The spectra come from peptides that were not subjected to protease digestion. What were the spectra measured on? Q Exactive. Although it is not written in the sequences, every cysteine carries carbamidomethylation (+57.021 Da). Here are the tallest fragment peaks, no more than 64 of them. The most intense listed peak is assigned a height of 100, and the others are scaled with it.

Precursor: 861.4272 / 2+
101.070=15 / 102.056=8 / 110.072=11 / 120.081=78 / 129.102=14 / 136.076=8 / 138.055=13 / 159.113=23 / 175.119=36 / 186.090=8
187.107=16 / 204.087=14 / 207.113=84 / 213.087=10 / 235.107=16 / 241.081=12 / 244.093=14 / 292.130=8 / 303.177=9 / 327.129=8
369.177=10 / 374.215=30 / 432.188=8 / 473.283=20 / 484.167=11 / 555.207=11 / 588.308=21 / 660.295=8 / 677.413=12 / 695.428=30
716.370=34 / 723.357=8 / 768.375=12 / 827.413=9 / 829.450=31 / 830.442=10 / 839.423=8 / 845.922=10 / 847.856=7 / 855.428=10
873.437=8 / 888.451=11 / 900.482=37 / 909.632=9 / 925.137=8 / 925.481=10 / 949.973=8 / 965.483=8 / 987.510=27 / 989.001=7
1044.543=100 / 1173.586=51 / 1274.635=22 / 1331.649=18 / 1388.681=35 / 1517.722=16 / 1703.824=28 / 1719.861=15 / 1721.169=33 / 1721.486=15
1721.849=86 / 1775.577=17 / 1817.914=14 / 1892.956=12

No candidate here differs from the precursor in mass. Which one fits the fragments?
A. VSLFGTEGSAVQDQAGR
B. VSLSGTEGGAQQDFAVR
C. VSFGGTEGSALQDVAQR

Chosen: C (VSFGGTEGSALQDVAQR).

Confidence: confident, 99%
Marked peaks: {"Q immonium": 101.070, "E immonium": 102.056, "F immonium": 120.081, "a2": 159.113, "y1": 175.119, "b2": 187.107, "SF-CO internal": 207.113, "SF internal": 235.107, "QD internal": 244.093, "SFG internal": 292.130, "y2": 303.177, "y3": 374.215, "y4": 473.283, "y5": 588.308, "b7-H2O": 660.295, "y6": 716.370, "y15²⁺": 768.375, "y7": 829.450, "y8": 900.482, "y9": 987.510, "y10": 1044.543, "y11": 1173.586, "y12": 1274.635, "y13": 1331.649, "y14": 1388.681, "y15-H2O": 1517.722, "p": 1721.849}